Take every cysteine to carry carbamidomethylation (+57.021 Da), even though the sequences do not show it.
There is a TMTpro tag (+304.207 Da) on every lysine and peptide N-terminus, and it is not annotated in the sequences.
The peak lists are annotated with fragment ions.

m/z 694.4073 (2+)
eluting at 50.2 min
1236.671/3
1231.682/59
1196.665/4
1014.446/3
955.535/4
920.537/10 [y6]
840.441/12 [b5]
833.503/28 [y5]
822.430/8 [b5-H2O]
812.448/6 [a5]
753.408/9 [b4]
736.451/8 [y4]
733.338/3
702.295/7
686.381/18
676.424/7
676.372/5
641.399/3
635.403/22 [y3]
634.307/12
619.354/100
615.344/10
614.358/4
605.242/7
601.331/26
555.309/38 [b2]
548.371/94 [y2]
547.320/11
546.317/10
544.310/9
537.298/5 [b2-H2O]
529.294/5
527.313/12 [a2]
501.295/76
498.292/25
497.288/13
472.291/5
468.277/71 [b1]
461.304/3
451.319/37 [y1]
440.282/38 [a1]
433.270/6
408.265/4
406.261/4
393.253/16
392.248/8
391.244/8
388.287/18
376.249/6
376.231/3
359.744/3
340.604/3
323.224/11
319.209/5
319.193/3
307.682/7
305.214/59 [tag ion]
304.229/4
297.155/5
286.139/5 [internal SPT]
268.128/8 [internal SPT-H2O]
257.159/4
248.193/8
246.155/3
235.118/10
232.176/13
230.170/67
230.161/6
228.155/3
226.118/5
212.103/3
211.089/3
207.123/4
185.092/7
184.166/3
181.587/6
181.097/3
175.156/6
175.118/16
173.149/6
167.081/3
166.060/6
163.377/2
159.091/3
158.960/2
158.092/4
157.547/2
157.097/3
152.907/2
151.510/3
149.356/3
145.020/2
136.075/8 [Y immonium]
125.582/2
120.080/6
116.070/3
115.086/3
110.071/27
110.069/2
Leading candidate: YSPTSPK
Probability correct: 0.99
Molecular formula: C51[13C]14H104N10[15N]4O18
Theoretical neutral mass: 1386.8004 Da
Precursor error: -0.3 ppm
Explained intensity: 37%
Protein match: DNA-directed RNA polymerase II subunit RPB1 (Polr2a, P08775)
Measured neutral mass: 1386.800 Da
Residues the ladder does not order: none

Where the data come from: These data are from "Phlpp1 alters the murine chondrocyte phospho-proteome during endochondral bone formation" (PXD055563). The sample derives from Mus musculus. Recorded for this sample: material: chondrocytes; extract: total protein (unenriched); fraction: 11. Protease used: trypsin. Instrument for these spectra: Orbitrap Fusion Lumos.